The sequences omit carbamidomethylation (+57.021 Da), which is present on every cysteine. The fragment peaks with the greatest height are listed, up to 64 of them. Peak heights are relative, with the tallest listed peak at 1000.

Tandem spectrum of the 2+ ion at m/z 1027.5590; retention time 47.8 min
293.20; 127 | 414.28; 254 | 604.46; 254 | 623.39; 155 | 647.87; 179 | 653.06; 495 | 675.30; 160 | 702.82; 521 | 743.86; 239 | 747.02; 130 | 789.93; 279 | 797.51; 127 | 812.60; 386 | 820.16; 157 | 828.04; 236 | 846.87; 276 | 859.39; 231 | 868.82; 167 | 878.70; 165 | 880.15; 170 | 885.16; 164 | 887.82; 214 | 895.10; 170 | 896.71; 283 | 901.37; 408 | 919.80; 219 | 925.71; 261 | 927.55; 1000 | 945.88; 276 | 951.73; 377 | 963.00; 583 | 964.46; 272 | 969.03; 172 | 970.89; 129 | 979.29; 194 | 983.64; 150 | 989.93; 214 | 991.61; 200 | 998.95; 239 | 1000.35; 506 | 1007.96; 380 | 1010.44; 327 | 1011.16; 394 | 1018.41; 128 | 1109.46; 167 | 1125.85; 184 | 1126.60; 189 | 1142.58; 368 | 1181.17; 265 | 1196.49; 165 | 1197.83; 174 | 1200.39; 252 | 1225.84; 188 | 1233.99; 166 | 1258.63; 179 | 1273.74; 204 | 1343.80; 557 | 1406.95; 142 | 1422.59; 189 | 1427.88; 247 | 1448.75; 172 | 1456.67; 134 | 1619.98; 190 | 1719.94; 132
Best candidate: EAPHYIFAAEQRPLIGNK (confidence 0.99)
Molecular formula: C94H144N26O26 | Theoretical neutral mass: 2053.0745 Da | Precursor mass error: +14.1 ppm | Share of listed intensity explained: 29% | Bonds covered: 11 of 17 | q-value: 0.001
Identified fragments:
y16²⁺	927.55
y17²⁺	963.00
y12	1343.80
b9	1000.35
b14²⁺	812.60
y8	925.71
y4-NH3	414.28
y14	1619.98
y10	1125.85
y11	1196.49
y6-H2O	623.39
y13	1456.67
b15-NH3	1719.94
p-H2O²⁺	1018.41
y7	797.51

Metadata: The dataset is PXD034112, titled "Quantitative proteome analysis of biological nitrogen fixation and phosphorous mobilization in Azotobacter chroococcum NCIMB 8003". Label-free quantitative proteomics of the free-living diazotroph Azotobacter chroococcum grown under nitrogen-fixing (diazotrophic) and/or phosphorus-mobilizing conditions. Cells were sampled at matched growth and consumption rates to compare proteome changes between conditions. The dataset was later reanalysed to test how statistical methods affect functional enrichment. Sample details: organism: Azotobacter chroococcum; strain: NCIMB 8003; material: cells. Digestion was done with trypsin. Mass spectrometer: Orbitrap Fusion. Fragmentation method: CID. Fragment m/z values are accurate only to about 0.5.